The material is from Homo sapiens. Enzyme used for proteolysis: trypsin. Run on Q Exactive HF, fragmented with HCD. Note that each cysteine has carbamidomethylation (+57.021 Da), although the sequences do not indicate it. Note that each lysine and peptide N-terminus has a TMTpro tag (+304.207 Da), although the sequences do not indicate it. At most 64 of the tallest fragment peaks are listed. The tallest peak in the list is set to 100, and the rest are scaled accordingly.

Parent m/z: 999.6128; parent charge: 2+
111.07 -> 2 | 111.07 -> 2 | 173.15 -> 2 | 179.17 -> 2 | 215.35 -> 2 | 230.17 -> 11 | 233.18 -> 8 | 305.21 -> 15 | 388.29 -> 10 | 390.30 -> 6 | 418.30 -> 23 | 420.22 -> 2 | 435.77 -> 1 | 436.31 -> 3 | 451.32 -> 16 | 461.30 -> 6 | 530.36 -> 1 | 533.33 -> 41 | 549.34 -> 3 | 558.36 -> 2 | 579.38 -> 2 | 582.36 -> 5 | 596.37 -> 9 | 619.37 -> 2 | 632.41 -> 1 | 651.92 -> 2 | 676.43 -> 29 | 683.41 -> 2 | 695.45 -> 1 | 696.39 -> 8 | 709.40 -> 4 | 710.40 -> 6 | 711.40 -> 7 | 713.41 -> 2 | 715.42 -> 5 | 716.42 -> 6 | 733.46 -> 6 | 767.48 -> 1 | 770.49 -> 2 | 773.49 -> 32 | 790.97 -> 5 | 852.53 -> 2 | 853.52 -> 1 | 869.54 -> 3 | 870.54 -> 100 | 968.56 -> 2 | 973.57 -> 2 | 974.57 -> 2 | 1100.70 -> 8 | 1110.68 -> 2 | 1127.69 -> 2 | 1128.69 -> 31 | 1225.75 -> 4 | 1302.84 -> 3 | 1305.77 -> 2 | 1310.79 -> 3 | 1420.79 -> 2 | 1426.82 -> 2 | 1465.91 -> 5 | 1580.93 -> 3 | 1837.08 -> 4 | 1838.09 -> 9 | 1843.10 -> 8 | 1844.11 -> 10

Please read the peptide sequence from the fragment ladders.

Precursor neutral mass is 1997.211 Da (m/z 999.6128, charge state 2+).

y series from the C-terminal end, starting value H2O + H+ (19.018):
y1 451.32: +432.30 = K(+304.21)
y2 579.38: +128.06 = Q
y3 676.43: +97.05 = P
y4 773.49: +97.06 = P
y5 870.54: +97.05 = P
y6 1302.84: +432.30 = K(+304.21)
y7 1465.91: +163.07 = Y
y8 1580.93: +115.02 = maybe D
The last y ion falls 417.29 short of MH+, which corresponds to L/I with the terminal +304.21

From a start of one proton (1.007), the b ions read from the N-terminal end:
b1 418.30: +417.29 = L/I with the terminal +304.21
b2 533.33: +115.03 = maybe D
b3 696.39: +163.06 = Y
b4 1128.69: +432.30 = K(+304.21)
b5 1225.75: +97.06 = P

Sequence with mass gaps: L(115.03 Da)YKPPPQK. Read L as L or I.

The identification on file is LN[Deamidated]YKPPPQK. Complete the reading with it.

115.03 Da is N[Deamidated], whose residues add up to 115.027.
Peptide mass: 1997.213 Da (calculated).

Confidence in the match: 0.99
Matched peaks: 305.21 -> cleaved tag; 390.30 -> a1; 418.30 -> b1; 420.22 -> int PPPQ; 435.77 -> y5^2; 451.32 -> y1; 530.36 -> int KP; 533.33 -> b2; 579.38 -> y2; 596.37 -> int YK; 651.92 -> y6^2; 676.43 -> y3; 696.39 -> b3; 711.40 -> int N[Deamidated]YK; 733.46 -> y7^2; 773.49 -> y4; 790.97 -> y8^2; 853.52 -> y5-NH3; 870.54 -> y5; 1100.70 -> a4; 1110.68 -> b4-H2O; 1128.69 -> b4; 1225.75 -> b5; 1302.84 -> y6; 1305.77 -> b6-NH3; 1465.91 -> y7; 1580.93 -> y8